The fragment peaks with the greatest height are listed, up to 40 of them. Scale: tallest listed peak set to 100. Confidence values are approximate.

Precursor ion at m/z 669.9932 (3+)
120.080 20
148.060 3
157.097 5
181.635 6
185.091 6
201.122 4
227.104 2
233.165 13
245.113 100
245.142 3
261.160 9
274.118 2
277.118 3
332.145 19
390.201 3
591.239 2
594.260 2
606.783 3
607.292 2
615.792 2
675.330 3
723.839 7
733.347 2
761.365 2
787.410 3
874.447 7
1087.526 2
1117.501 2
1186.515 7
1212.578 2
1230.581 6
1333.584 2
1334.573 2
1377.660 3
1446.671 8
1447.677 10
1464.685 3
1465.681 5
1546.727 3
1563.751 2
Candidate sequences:
* IFEFLHSPDSGFSVISPE [0.99]
Error: -2.4 ppm
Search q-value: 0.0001
Precursor neutral mass: 2006.958 Da
Peptide ends: one end was not made by the enzyme
Residues whose order the peaks leave open: I1-F2, F4-H6, P8-G11
Peaks accounted for:
mz,ion
148.060,y1 +E
245.113,y2 +P
332.145,y3 +S
261.160,b2 +IF
390.201,b3 +E
787.410,b6 +FLH
874.447,b7 +S
1230.581,b11
615.792,b11²⁺
1377.660,b12 +F
1464.685,b13 +S
1563.751,b14 +V
227.104,y2-H2O
1212.578,b11-H2O
606.783,b11-H2O²⁺
1446.671,b13-H2O
723.839,b13-H2O²⁺
233.165,a2
157.097,int(SP-CO)
185.091,int(SP)
201.122,int(IS)
277.118,int(FE)
591.239,int(PDSGFS)
120.080,immonium F
1447.677,b13-H2O M+1
1465.681,b13 M+1

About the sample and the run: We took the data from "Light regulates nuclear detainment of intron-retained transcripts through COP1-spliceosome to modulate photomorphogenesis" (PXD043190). The origin of the sample is Arabidopsis thaliana. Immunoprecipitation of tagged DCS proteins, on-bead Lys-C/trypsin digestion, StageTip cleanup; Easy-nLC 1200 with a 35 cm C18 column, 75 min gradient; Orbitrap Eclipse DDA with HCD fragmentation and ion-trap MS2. The sample: genotype: DCS3 overexpression (HA tag); treatment: immunoprecipitation bait DCS3 (HA tag). enzyme=trypsin. Fragmentation was done with HCD.